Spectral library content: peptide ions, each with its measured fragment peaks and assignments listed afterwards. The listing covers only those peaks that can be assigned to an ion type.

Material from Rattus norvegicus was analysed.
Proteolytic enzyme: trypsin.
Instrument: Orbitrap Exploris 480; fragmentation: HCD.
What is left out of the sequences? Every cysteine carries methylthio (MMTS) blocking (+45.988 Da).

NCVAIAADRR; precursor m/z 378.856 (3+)
166.1135 23 y2 2+
175.1189 25 y1
236.0514 14 a2
259.1455 4 y4 2+
264.0466 7 b2
294.6637 32 y5 2+
331.2198 14 y2
351.2077 31 y6 2+
386.7245 100 y7 2+
436.2589 37 y8 2+
510.7564 19 y9 2+
570.3083 6 y5-H2O
571.2930 13 y5-NH3
588.3193 6 y5
755.4219 4 y7-NH3
Reliability: 99%

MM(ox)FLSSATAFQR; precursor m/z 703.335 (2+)
120.0805 11 F immonium
175.1192 8 y1
215.0841 10 b2-CH4SO
267.1156 4 internal-M(ox)F-CO
279.0829 65 b2
295.1122 7 internal-M(ox)F
303.1765 4 y2
362.1538 7 b3-CH4SO
408.1383 3 b3-H2O
408.1982 4 internal-M(ox)FL
426.1513 46 b3
450.2489 6 y3
511.2438 5 a4
521.2817 7 y4
539.2333 3 b4
622.3268 14 y5
693.3722 13 y6
780.3990 36 y7
867.4316 100 y8
980.5173 46 y9
1109.5745 4 y10-H2O
1127.5833 76 y10
1274.6017 4 y11
Reliability: 85%
Other candidates: M(ox)MFLSSATAFQR | 15%

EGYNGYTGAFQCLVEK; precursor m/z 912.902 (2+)
129.1026 6 y1-H2O
130.0858 4 y1-NH3
136.0757 65 Y immonium
147.1127 13 y1
169.0614 4 b2-H2O
172.0721 3 internal-NG
187.0712 9 b2
258.1448 13 y2-H2O
276.1563 18 y2
278.1124 11 internal-YN
322.1407 3 a3
332.1240 7 b3-H2O
335.1351 13 internal-GYN
350.1354 7 b3
375.2240 17 y3
446.1676 6 b4-H2O
447.1483 7 b4-NH3
464.1779 5 b4
488.3076 9 y4
503.1884 34 b5-H2O
504.1746 19 b5-NH3
521.2021 4 b5
538.2117 3 internal-FQCL
637.3075 19 y5
666.2574 7 b6-H2O
667.2419 6 b6-NH3
748.3368 4 y6-NH3
765.3570 18 y6
983.4688 14 y8
1040.4902 68 y9
1123.5367 4 y10-H2O
1141.5380 100 y10
1304.6006 21 y11
1361.6243 38 y12
1458.6499 4 y13-NH3
1475.6654 15 y13
Reliability: 99%

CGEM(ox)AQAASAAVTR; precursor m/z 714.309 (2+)
175.1178 23 y1
336.0678 30 b3
483.1010 33 b4
604.3380 44 y6
675.3734 65 y7
682.1993 28 b6
874.4620 76 y9
945.5059 100 y10
Reliability: 99%

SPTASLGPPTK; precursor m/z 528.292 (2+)
129.1022 37 y1-H2O
130.0862 18 y1-NH3
147.1128 33 y1
157.0969 83 a2
185.0920 52 b2
258.1443 28 a3
268.1303 12 b3-H2O
286.1391 15 b3
339.1656 14 b4-H2O
427.2436 33 y9-H2O 2+
442.2661 44 y4
484.7748 55 y10 2+
499.2898 59 y5
612.3723 27 y6
699.4054 73 y7
770.4403 73 y8
871.4888 100 y9
Reliability: 99%

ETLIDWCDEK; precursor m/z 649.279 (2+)
129.1023 9 y1-H2O
130.0867 4 y1-NH3
147.1130 10 y1
159.0922 6 W immonium
187.1438 7 internal-TL-CO
199.1804 16 internal-LI-CO
201.1234 4 internal-ID-CO
203.1027 14 a2
213.0869 31 b2-H2O
215.1392 3 internal-TL
227.1760 6 internal-LI
229.1189 4 internal-ID
231.0972 16 b2
258.1436 8 y2-H2O
274.1187 4 internal-DW-CO
276.1560 14 y2
302.1138 7 internal-DW
326.1713 27 b3-H2O
342.2020 6 internal-LID
344.1826 8 b3
391.1822 10 y3
439.2548 3 b4-H2O
540.1789 17 y4
566.1375 5 internal-DWCD
726.2575 41 y5
823.2772 3 y6-H2O
824.2661 4 y6-NH3
841.2848 100 y6
954.3698 48 y7
1067.4532 27 y8
Reliability: 99%